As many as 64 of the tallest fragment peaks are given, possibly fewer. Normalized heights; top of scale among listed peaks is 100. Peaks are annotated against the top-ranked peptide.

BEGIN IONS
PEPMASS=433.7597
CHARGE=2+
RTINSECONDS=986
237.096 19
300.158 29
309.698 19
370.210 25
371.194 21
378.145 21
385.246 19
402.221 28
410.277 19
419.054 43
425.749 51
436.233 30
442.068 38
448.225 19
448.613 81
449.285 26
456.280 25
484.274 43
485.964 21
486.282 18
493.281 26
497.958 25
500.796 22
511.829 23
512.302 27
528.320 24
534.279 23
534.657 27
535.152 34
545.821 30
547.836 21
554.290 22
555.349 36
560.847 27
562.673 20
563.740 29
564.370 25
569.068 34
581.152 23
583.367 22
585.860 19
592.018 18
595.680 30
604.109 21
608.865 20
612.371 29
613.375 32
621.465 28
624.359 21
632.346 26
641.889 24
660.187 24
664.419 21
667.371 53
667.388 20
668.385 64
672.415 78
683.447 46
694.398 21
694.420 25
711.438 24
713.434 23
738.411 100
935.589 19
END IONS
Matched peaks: y5 (554.290); b6 (612.371); y6 (667.371); b7 (711.438); y7 (738.411)
Match: KALADLVH (fairly confident)
Formula: C39H67N11O11; Precursor error: +3.1 ppm; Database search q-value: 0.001; Species: Mus musculus; Observed mass: 865.505 Da; Residues whose order the peaks leave open: A4-L6

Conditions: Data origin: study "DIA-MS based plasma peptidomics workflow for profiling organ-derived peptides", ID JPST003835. Sampled organism(s): Mus musculus. Sample details: material: liver; extract: endogenous peptide extract. The peptides were analyzed without enzymatic digestion. The instrument was timsTOF HT.